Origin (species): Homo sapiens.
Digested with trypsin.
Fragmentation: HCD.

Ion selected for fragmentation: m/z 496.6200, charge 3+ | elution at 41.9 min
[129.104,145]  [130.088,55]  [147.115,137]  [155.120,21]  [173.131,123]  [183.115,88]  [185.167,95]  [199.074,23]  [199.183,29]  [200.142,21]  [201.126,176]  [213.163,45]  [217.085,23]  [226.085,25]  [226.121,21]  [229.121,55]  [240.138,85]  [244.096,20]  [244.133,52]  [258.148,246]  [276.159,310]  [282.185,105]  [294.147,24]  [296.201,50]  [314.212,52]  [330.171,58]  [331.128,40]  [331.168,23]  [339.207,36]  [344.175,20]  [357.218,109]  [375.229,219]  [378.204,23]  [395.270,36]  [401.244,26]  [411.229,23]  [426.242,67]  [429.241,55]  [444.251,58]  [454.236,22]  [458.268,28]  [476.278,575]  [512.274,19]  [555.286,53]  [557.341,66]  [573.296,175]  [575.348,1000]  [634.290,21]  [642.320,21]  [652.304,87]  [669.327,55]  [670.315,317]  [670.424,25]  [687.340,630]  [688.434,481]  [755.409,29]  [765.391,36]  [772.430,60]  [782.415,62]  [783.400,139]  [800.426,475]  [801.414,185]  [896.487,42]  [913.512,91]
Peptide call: KDLSENLLVTVEK (confidence 99%)
PTMs: none
Elemental formula: C65H114N16O23
Monoisotopic mass: 1486.8243 Da
Cleavages seen: 11 of 12
Protein: Tetratricopeptide repeat protein 39B (TTC39B, Q5VTQ0)
Taxon: Homo sapiens
Measured neutral mass: 1486.838 Da
Fragment assignments:
147.115	y1
276.159	y2
375.229	y3
476.278	y4
575.348	y5
688.434	y6
244.133	b2
357.218	b3
444.251	b4
573.296	b5
687.340	b6
344.175	b6++
800.426	b7
913.512	b8
129.104	y1-H2O
130.088	y1-NH3
258.148	y2-H2O
458.268	y4-H2O
557.341	y5-H2O
670.424	y6-H2O
226.121	b2-H2O
339.207	b3-H2O
426.242	b4-H2O
555.286	b5-H2O
669.327	b6-H2O
670.315	b6-NH3
782.415	b7-H2O
783.400	b7-NH3
896.487	b8-NH3
772.430	a7
173.131	int LS-CO
183.115	int LS-H2O
185.167	int LV-CO
199.074	int SE-H2O
201.126	int LS
213.163	int LV
217.085	int SE
226.085	int EN-H2O
229.121	int DL
244.096	int EN
296.201	int LVT-H2O
314.212	int LVT
330.171	int LSE
331.128	int SEN
429.241	int VTVE